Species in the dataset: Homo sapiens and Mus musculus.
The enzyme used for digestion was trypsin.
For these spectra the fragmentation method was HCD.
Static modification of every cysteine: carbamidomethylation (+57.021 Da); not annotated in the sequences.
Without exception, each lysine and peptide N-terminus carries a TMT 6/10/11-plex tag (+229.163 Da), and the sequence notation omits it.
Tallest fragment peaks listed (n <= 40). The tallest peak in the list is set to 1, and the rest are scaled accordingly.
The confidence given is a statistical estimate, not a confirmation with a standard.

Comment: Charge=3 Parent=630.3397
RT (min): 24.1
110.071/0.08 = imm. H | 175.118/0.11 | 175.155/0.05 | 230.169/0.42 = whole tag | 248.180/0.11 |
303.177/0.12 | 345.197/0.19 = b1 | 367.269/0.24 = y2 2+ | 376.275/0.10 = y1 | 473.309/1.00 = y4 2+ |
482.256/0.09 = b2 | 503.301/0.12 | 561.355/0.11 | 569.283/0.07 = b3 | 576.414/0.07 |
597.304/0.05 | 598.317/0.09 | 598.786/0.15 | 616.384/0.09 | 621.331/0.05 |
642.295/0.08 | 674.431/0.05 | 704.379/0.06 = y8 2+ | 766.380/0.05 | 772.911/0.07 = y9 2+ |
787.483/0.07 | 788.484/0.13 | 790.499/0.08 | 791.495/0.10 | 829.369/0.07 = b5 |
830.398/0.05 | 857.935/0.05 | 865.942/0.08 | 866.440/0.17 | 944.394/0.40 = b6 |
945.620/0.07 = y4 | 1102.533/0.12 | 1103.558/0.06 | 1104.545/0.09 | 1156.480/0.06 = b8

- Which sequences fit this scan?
  1. DHSMEDPDKK [secure, 99%]

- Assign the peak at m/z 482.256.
  The peak at m/z 482.256 is b2: the first 2 residues (DH), charge 1+.

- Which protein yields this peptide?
  (E3-independent) E2 ubiquitin-conjugating enzyme (UBE2O, Q9C0C9, Homo sapiens), residues 409 to 418; the same sequence is also encoded elsewhere (other genes: 1).

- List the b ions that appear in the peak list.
  b1, b2, b3, b5, b6 and b8.

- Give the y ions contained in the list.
  y1, y2, y4, y8 and y9.